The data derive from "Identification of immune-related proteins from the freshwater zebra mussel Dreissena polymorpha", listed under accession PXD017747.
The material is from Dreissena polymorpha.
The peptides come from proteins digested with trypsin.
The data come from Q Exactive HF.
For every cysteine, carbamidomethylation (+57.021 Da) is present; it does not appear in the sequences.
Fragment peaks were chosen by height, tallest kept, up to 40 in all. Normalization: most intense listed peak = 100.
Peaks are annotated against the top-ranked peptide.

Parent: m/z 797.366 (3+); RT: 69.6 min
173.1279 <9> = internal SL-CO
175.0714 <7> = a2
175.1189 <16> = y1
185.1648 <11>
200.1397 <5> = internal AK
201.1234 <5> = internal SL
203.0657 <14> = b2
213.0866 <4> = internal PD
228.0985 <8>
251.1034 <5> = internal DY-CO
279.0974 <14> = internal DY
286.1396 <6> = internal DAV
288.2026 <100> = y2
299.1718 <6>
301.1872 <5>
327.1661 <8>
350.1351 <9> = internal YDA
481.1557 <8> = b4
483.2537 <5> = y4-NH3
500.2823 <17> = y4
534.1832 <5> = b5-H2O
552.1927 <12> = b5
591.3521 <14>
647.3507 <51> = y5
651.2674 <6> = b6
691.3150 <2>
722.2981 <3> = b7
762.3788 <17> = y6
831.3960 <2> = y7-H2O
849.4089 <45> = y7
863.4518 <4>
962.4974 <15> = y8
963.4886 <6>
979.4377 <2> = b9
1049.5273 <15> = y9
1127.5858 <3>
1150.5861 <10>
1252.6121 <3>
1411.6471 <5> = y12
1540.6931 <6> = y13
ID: SDYDAVAKECTTSLSDFPDIR [99%]
Elemental formula: C101H156N26O39S; Calculated monoisotopic mass: 2389.0744 Da; Intensity explained: 84%; Cleavages seen: 15 of 20; Protein: Aminopeptidase (DPMN_193970, A0A9D3Y1E4); Species: Dreissena polymorpha; Order not fixed by the main ion series: S1-D2, Y3-D4, C10-T12, P18-D19